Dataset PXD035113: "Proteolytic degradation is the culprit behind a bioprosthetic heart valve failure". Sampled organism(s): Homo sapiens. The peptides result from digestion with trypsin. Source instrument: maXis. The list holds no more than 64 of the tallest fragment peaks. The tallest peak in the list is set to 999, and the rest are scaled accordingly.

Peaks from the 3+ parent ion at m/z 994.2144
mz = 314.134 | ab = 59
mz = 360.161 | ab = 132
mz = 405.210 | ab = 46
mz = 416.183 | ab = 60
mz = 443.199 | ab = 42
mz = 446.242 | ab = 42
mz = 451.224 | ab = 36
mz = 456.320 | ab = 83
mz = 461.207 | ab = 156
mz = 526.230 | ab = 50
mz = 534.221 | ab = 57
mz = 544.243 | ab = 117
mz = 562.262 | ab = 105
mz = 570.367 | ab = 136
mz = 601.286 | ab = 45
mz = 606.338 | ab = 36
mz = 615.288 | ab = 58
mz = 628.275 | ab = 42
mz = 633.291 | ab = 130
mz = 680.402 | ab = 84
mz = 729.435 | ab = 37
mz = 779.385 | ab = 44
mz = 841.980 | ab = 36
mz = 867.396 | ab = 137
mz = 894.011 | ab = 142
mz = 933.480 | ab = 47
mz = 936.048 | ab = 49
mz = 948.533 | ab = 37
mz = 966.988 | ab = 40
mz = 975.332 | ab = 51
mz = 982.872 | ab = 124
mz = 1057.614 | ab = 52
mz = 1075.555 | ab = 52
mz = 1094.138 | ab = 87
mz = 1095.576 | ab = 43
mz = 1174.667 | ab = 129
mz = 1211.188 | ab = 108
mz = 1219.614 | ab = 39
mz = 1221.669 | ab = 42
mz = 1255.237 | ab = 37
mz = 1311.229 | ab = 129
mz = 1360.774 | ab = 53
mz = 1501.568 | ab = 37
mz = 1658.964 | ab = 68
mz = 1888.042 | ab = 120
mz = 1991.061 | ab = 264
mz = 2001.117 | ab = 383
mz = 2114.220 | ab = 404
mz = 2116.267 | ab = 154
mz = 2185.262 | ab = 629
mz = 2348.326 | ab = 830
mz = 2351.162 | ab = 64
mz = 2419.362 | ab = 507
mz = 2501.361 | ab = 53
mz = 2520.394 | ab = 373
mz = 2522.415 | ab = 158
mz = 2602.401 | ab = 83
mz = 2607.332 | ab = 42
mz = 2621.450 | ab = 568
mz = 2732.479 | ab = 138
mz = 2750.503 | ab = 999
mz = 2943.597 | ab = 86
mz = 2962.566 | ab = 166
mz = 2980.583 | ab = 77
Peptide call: MVETTAYALLTSLNLKD(cam)INYVNPVIK
Certainty: unlikely
Other contenders: MVETTAYALLTSLNLK(cam)DINYVNPVIK - unlikely
The doubt is over which residue is modified.
What each peak is under the best match: 360.161: b3; 443.199: b4-H2O; 456.320: y4; 461.207: b4; 544.243: b5-H2O; 562.262: b5; 570.367: y5; 615.288: b6-H2O; 633.291: b6; 841.980: y14-NH3++; 867.396: b8; 894.011: y15++; 1057.614: y18++; 1075.555: b10-H2O; 1174.667: y20++; 1311.229: y23++; 1888.042: y16; 2001.117: y17; 2114.220: y18; 2185.262: y19; 2348.326: y20; 2419.362: y21; 2520.394: y22; 2621.450: y23; 2732.479: y24-H2O; 2750.503: y24